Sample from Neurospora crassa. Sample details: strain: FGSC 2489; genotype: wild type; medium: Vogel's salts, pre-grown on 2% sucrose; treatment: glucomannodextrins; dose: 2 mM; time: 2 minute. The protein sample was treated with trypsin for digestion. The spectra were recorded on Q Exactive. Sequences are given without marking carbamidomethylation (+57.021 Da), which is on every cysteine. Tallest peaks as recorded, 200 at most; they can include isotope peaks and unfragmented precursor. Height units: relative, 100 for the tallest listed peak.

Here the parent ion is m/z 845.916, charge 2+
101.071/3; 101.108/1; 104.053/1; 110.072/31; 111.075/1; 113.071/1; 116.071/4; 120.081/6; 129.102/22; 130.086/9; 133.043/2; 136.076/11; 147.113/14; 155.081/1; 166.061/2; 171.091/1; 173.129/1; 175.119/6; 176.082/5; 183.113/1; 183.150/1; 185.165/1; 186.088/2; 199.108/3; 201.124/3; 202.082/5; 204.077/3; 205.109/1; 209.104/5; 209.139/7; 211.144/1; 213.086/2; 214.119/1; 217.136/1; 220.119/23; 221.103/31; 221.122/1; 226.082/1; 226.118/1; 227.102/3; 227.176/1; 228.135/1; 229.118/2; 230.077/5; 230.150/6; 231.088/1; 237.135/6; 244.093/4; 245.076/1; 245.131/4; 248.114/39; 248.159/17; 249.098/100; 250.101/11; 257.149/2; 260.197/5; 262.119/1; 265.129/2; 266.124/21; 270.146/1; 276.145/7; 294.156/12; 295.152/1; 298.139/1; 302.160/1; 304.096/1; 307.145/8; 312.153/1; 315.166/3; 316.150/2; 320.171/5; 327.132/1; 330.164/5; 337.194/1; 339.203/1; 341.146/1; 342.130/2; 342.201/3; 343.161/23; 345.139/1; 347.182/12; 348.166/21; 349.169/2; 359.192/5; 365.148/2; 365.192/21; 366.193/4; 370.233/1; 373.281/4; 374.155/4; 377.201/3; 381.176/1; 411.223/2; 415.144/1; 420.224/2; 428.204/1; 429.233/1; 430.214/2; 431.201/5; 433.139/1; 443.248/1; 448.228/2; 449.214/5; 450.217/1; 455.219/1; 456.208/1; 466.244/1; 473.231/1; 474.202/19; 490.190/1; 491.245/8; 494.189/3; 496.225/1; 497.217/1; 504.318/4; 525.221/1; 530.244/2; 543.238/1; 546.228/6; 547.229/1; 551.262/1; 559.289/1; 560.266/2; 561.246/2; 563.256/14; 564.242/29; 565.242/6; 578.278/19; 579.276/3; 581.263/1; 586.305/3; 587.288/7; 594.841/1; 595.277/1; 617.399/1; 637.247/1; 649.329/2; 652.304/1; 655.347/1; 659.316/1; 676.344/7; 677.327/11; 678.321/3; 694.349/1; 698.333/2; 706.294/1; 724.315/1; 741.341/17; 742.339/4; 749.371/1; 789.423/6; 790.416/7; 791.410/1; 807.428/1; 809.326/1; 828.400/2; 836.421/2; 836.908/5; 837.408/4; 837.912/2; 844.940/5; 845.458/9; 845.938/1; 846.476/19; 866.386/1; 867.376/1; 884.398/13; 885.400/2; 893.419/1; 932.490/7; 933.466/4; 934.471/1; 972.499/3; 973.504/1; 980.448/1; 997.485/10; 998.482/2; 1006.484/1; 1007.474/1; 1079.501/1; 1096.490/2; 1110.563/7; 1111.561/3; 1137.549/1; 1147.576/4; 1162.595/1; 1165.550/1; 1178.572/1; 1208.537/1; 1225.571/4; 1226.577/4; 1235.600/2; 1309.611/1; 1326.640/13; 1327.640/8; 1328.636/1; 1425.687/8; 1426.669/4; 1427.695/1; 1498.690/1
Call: QHVTDLLE(+14.02)YSNETK, probability 0.90
Calculated monoisotopic mass: 1689.8210 Da
Backbone bonds with an ion: 12 of 13
Protein match: Large ribosomal subunit protein uL1 (crp-74, Q7RZS0)
Observed mass: 1689.817 Da
Order taken from the database: Q1-H2
Assigned peaks:
147.113 y1
248.159 y2
377.201 y3
491.245 y4
578.278 y5
741.341 y6
884.398 y7
997.485 y8
1110.563 y9
1326.640 y11
1425.687 y12
266.124 b2
365.192 b3
466.244 b4
581.263 b5
694.349 b6
807.428 b7
129.102 y1-18
130.086 y1-17
230.150 y2-18
359.192 y3-18
473.231 y4-18
560.266 y5-18
561.246 y5-17
724.315 y6-17
866.386 y7-18
867.376 y7-17
980.448 y8-17
1309.611 y11-17
248.114 b2-18
249.098 b2-17
347.182 b3-18
348.166 b3-17
448.228 b4-18
449.214 b4-17
563.256 b5-18
564.242 b5-17
676.344 b6-18
677.327 b6-17
789.423 b7-18
790.416 b7-17
932.490 b8-18
933.466 b8-17
101.071 a1
337.194 a3
836.908 precursor-18^2
173.129 int(VT-28)
183.113 int(VT-18)
201.124 int(VT)
202.082 int(SN)
209.139 int(HV-28)
226.082 int(NE-18)
227.176 int(LL)
229.118 int(DL)
237.135 int(HV)
244.093 int(NE)
257.149 int(LE(+14.02))
298.139 int(VTD-18)
312.153 int(TDL-18)
316.150 int(VTD)
327.132 int(NET-18)
330.164 int(TDL)
342.201 int(DLL)
345.139 int(NET)
370.233 int(LLE(+14.02))
429.233 int(VTDL)
443.248 int(TDLL)
494.189 int(YSNE)
101.108 Imm-K
110.072 Imm-H
136.076 Imm-Y
111.075 Imm-H iso1
250.101 b2-17 iso1
349.169 b3-17 iso1
366.193 b3 iso1
450.217 b4-17 iso1
565.242 b5-17 iso1
579.276 y5 iso1
742.339 y6 iso1
837.408 precursor-18^2 iso1
837.912 precursor-18^2 iso2
885.400 y7 iso1
934.471 b8-17 iso1
998.482 y8 iso1
1111.561 y9 iso1
1327.640 y11 iso1
1328.636 y11 iso2